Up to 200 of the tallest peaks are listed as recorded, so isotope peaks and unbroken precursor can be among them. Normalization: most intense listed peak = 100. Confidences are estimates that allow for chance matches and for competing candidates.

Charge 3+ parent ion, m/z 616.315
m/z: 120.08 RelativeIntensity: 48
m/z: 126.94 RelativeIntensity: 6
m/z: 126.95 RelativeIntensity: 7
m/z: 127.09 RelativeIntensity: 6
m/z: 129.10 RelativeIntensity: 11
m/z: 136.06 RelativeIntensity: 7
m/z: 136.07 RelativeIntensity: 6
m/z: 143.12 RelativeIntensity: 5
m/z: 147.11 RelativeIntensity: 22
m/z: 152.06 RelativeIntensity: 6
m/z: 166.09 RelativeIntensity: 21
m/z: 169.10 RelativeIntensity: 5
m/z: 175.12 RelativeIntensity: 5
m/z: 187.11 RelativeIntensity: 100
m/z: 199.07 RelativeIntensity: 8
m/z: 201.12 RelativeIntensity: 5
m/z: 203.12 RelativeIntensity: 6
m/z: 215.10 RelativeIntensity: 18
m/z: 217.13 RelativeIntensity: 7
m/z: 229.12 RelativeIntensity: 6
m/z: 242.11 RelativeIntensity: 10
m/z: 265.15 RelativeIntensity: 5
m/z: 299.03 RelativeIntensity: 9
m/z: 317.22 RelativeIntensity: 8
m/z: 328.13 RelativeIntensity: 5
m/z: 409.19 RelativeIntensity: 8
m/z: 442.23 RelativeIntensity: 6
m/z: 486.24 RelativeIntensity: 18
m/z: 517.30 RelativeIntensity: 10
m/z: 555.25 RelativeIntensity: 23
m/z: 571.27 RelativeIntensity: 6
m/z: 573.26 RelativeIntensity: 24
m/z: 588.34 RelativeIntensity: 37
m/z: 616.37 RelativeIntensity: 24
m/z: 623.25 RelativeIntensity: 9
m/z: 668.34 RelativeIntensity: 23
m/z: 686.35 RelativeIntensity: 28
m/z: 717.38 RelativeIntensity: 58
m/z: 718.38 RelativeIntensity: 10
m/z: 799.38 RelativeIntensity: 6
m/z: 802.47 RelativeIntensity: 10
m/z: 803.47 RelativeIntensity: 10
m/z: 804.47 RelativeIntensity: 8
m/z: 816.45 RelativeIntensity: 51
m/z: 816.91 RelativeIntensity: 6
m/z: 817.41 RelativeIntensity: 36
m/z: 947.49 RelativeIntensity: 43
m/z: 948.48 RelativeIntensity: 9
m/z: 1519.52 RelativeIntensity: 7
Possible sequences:
1. DVPGSPFSIMVEAAEAVK [0.90]
Molecular formula: C82H131N19O27S | Monoisotopic mass: 1845.9183 Da | Protein match: Filamin-A (Flna, A0A2B4S6V6) | Protein positions: 2211-2228 | Species: Stylophora pistillata | Measured neutral mass: 1845.923 Da | Order not fixed by the main ion series: D1-V2, P3-I9, A14-E15, A16-V17
Matched peaks: 187.11 -> a2 | 717.38 -> y7 | 816.45 -> y8 | 120.08 -> imm F | 947.49 -> y9 | 588.34 -> y6 | 573.26 -> int(PGSPFS) | 147.11 -> y1 | 215.10 -> b2 | 486.24 -> int(PGSPF) | 129.10 -> y1-18 | 517.30 -> y5 | 718.38 -> y7 isotope | 242.11 -> int(PGS) | 317.22 -> y3 | 816.91 -> y16^2+ | 229.12 -> int(VE) | 201.12 -> int(SI)

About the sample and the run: Biological source: Stylophora pistillata. Sample conditions: material: whole body tissue; treatment: seawater pCO2 ~940 ppm; time: 62 days; medium: seawater at 28 C; method: Q Exactive HF, label-free. Digestion protease: trypsin. Fragmentation: HCD.